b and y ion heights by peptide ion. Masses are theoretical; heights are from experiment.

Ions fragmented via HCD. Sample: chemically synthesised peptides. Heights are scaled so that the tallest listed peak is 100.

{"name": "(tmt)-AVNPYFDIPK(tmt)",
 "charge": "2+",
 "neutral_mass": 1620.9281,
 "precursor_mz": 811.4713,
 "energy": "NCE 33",
 "mz": [301.2073,376.2757,400.2757,473.3285,514.3187,554.8157,586.4125,611.3714,701.4395,774.4348,848.5079,921.5032,1011.5712,1036.5302,1108.6240,1149.6141,1222.6670,1321.7354],
 "int": [33,14,35,100,55,1,36,3,7,6,6,3,2,25,12,9,5,2],
 "ion": ["b1","y1","b2","y2","b3","y7++","y3","b4","y4","b5","y5","b6","y6","b7","y7","b8","y8","y9"]}

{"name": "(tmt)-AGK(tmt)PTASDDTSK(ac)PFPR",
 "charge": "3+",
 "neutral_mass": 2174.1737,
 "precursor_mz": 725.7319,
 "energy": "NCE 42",
 "mz": [120.0811,175.1190,272.1717,301.2073,358.2470,419.2401,457.2972,492.8158,516.2929,536.3318,593.8452,651.3587,686.3984,701.8826,715.4867,745.3986,773.4304,830.4514,874.4781,989.5051,1001.0383,1104.5320,1191.5641,1262.6012,1363.6488,1460.7017],
 "int": [6,38,56,49,52,9,23,15,89,12,37,74,19,18,24,37,17,22,100,50,8,10,12,9,8,39],
 "ion": ["imm. F","y1","y2","b1","b3++","y3","b5++","b6++","y4","b7++","b8++","b9++","y5","b10++","b3","b11++","y6","b12++","y7","y8","b15++","y9","y10","y11","y12","y13"]}

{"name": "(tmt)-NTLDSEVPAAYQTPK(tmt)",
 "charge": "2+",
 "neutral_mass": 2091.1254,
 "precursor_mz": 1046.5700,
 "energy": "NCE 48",
 "mz": [344.2131,376.2757,445.2608,473.3285,558.3448,574.3762,673.3718,760.4039,889.4465,988.5148],
 "int": [67,41,50,83,21,6,100,33,53,12],
 "ion": ["b1","y1","b2","y2","b3","y3","b4","b5","b6","b7"]}

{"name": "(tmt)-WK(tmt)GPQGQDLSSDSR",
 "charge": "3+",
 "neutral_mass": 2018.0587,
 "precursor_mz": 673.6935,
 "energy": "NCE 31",
 "mz": [175.1190,262.1510,387.2574,415.7681,416.2495,528.3237,551.2420,556.8345,620.8638,664.3260,678.3773,734.9193,773.5074,778.4353,779.3530,802.4155,821.9513,830.5289,879.4648,907.4116,922.9808,964.4330,1189.5443,1246.5658,1603.8237],
 "int": [5,100,5,4,4,9,2,3,5,13,33,8,2,6,2,7,2,1,96,1,5,4,1,3,1],
 "ion": ["y1","y2","b2++","b3++","b1","b5++","y5","b6++","b7++","y6","b8++","b9++","b2","b10++","y7","y13++","b11++","b3","b12++","y8","b13++","y9","y11","y12","y13"]}

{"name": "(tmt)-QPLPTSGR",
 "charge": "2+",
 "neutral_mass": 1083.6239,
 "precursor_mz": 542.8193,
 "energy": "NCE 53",
 "mz": [175.1190,232.1404,259.1401,319.1725,358.2288,420.2201,455.2816,517.2729,568.3656,727.4097],
 "int": [59,10,7,9,100,3,14,26,16,20],
 "ion": ["y1","y2","y5++","y3","b1","y4","b2","y5","b3","y7"]}

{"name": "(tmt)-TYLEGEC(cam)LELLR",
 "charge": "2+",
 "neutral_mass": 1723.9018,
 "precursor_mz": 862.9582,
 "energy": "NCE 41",
 "mz": [175.1190,288.2030,331.2179,401.2871,494.2812,607.3653,643.4138,736.4079,793.4293,803.4444,922.4719,932.4870,989.5084,1082.5026,1118.5510,1195.5867,1231.6351,1324.6293,1394.6985],
 "int": [100,15,64,37,51,38,9,43,26,23,54,5,42,37,20,7,12,16,15],
 "ion": ["y1","y2","b1","y3","b2","b3","y5","b4","b5","y6","b6","y7","y8","b7","y9","b8","y10","b9","y11"]}

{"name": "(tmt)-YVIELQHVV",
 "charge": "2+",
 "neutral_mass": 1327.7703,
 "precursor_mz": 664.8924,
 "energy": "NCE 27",
 "mz": [217.1547,354.2136,393.2336,492.3019,556.8187,595.3562,605.3860,606.3529,734.4286,847.5127,975.5712,1112.6301],
 "int": [2,13,1,1,100,2,2,76,8,7,31,1],
 "ion": ["y2","y3","b1","b2","b7++","y5","b3","b8++","b4","b5","b6","b7"]}

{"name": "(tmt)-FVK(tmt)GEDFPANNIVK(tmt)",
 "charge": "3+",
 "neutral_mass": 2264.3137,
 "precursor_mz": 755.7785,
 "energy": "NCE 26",
 "mz": [376.2757,377.2386,417.2861,475.3441,492.8056,510.3181,566.3398,567.8316,588.4282,641.3658,689.8922,702.4711,725.4108,782.4322,816.5141,839.4537,887.5512,895.5143,895.9957,945.0485,945.5299,984.6039,1131.6724,1134.6559,1281.7244],
 "int": [19,3,3,35,17,7,3,100,8,37,10,10,19,16,9,23,5,5,22,1,7,9,14,3,5],
 "ion": ["y1","b1","b3++","y2","y7++","b5++","y8++","b6++","y3","b7++","b8++","y4","b9++","b10++","y5","b11++","y6","y12++","b12++","y13++","b13++","y7","y8","b6","b7"]}

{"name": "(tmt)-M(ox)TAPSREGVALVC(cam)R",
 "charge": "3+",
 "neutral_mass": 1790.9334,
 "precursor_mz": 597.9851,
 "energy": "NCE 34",
 "mz": [175.1190,335.1496,377.2056,434.2180,445.2418,478.2533,509.7631,530.2900,538.2738,547.3021,549.2904,573.8060,587.8080,618.3392,622.3324,623.3266,657.8510,679.8686,708.3748,717.4076,729.4028,733.3752,774.4291,809.4182,903.4717],
 "int": [46,7,7,12,10,8,5,7,2,19,22,4,5,36,13,16,100,21,23,5,14,3,18,7,14],
 "ion": ["y1","y2","b1","y3","b6++","b2","b7++","y9++","b8++","y4","b3","y10++","b9++","y5","y11++","b10++","y12++","b11++","y13++","y6","b12++","b5","y7","b13++","y8"]}